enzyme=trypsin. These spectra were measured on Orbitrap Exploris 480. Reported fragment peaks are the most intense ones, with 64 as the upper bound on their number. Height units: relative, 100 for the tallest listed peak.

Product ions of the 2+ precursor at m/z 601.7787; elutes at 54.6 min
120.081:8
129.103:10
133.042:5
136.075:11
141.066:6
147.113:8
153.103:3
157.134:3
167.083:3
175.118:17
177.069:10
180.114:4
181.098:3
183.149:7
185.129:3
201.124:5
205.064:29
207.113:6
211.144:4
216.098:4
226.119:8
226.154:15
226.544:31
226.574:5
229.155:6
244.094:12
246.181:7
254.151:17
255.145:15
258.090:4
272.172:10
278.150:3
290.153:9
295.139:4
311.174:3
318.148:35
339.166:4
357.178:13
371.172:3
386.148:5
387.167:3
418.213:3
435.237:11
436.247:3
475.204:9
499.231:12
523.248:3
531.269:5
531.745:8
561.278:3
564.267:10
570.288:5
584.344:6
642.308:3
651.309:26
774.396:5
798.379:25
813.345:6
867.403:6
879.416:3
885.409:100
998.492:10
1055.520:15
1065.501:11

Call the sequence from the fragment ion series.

The precursor sits at m/z 601.7787 with charge 2+, so the neutral mass is 1201.543 Da.

Reading from the C-terminal end, the y series starts at water plus a proton (19.018):
y1 175.118: +156.100 = R
y2 272.172: +97.054 = P
y3 435.237: +163.065 = Y
y5 651.309: +216.072 = a gap, perhaps D + T, or E + S
y6 798.379: +147.070 = F
y7 885.409: +87.030 = S
y8 998.492: +113.083 = L/I
y9 1055.520: +57.028 = G
Intact peptide (MH+) less the final y ion: 147.03 = M(+15.99)

b series, N-terminal end first, starting from the mass of a proton (1.007):
b2 205.064: +204.057 = a gap, perhaps G + M(+15.99)
b3 318.148: +113.084 = L/I

That gives M[Oxidation]GLSF[216.072 Da]YPR; these steps do not settle the rest. Read L as L or I.

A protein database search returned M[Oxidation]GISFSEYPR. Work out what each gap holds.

216.072 Da is SE, whose residues add up to 216.075.
Peptide mass: 1201.544 Da (calculated).

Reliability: 0.99
Fragment annotation:
F immonium: 120.081
Y immonium: 136.075
b2-CH4SO: 141.066
y1: 175.118
a2: 177.069
IS internal: 201.124
b2: 205.064
b3-CH4SO: 254.151
y2-NH3: 255.145
y2: 272.172
a3: 290.153
b3: 318.148
b4-H2O: 387.167
y3-NH3: 418.213
y3: 435.237
y5: 651.309
y6: 798.379
y7-H2O: 867.403
y7: 885.409
y8: 998.492
y9: 1055.520